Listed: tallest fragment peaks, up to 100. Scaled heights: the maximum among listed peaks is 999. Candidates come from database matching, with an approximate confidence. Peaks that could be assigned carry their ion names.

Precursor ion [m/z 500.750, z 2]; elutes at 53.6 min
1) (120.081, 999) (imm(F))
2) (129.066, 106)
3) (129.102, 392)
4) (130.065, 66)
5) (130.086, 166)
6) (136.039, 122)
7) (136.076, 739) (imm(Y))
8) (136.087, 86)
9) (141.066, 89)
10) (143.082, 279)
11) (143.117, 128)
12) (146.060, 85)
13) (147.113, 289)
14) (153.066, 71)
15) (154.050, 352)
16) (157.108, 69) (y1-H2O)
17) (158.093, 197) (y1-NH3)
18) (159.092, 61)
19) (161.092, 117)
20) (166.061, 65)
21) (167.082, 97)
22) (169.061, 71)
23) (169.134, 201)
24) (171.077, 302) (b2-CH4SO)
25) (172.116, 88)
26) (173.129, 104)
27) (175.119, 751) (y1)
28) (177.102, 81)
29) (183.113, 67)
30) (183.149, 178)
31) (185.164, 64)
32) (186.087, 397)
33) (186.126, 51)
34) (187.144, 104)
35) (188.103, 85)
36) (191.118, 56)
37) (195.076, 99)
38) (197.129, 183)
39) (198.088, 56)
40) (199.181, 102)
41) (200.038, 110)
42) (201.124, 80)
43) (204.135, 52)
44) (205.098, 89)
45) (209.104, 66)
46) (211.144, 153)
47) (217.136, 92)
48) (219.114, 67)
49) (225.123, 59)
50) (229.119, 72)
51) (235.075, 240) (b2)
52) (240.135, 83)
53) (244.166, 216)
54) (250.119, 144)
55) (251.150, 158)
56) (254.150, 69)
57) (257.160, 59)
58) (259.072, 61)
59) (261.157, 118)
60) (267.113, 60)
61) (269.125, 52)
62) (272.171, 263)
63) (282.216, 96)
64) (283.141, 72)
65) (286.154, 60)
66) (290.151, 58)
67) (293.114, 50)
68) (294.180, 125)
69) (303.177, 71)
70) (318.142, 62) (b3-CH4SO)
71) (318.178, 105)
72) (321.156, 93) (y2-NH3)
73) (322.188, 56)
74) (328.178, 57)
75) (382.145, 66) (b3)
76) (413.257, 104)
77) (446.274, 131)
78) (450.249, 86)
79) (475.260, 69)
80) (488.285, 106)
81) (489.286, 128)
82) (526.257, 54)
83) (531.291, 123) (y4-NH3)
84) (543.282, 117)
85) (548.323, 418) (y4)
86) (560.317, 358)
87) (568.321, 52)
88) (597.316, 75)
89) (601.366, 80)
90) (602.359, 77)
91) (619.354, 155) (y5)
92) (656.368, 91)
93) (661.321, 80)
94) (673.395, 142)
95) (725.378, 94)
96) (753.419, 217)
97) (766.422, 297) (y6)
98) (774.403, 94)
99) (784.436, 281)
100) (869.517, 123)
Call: SM[+15.9949]FAPLYR
ID confidence: 98%
Formula: C46H69N11O12S
Share of listed intensity explained: 31%
Backbone bonds with an ion: 4 of 7
Protein's organism: Proteus mirabilis
Residues whose order the peaks leave open: S1-M2, P5-Y7

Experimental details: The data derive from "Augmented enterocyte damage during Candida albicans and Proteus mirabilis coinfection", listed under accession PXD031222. The study covers Candida albicans and Proteus mirabilis HI4320. Conditions of this sample: strain: HI4320; medium: KBM cell culture medium; treatment: none (unconditioned medium); time: 5 h. Protease: trypsin. Instrument | Q Exactive HF.